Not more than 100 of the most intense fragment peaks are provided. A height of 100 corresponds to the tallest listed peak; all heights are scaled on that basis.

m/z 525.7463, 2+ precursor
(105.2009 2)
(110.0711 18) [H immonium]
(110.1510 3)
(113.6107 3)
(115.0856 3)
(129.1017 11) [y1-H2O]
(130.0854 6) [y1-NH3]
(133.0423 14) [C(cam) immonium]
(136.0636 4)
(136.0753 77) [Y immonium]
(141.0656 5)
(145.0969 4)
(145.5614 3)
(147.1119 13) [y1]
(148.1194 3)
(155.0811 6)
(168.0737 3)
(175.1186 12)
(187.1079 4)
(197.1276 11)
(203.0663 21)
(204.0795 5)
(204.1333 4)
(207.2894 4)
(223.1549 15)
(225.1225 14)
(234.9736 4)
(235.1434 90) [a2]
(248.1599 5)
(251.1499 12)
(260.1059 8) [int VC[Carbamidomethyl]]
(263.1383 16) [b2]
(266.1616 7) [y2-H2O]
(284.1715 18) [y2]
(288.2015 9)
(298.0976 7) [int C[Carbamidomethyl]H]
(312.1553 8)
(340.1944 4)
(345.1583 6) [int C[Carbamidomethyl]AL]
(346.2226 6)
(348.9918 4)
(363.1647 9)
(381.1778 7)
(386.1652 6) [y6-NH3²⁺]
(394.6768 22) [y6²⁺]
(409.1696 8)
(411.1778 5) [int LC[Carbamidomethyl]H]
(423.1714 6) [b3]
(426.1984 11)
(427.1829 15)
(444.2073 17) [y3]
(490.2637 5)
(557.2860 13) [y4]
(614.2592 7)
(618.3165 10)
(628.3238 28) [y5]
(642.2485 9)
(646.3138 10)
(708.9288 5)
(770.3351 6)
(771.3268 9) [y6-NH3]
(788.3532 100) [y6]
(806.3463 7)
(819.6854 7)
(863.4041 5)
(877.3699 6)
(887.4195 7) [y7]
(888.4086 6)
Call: YVC[Carbamidomethyl]ALC[Carbamidomethyl]HK
Confidence: 0.99
Formula: C45H71N13O12S2 | Mass error: -0.6 ppm | Intensity explained: 62% | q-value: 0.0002 | Residues the ladder does not order: none

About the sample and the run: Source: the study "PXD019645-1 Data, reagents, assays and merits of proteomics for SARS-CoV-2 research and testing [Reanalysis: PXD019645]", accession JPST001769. Protease used: trypsin. Acquired on Orbitrap Fusion Lumos.